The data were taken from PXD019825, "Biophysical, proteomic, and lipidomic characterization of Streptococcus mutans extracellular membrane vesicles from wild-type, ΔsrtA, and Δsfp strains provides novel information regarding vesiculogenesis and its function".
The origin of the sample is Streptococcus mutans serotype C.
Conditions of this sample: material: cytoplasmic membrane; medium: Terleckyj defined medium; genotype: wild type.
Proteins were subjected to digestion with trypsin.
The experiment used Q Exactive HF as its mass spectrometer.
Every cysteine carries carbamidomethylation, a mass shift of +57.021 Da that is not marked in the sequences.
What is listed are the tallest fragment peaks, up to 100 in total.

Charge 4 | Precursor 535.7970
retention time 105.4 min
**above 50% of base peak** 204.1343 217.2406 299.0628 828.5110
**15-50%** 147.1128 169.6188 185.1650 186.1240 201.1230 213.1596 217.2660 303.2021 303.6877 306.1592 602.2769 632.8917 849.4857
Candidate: VTSKDDMVLVSHALLDLVGK
Probability: 90%
Lower-ranked matches: -
PTMs: none
Molecular formula: C94H162N24O30S
Calculated monoisotopic mass: 2139.1609 Da
Share of listed intensity explained: 37%
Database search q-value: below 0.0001
Observed mass: 2139.159 Da
Residues whose order the peaks leave open: V1-T2, S3-H12, A13-L17
Explained peaks: 147.1128 (y1+) | 186.1240 (y2-H2O+) | 201.1230 (b2+) | 204.1343 (y2+) | 303.2021 (y3+) | 828.5110 (y8+)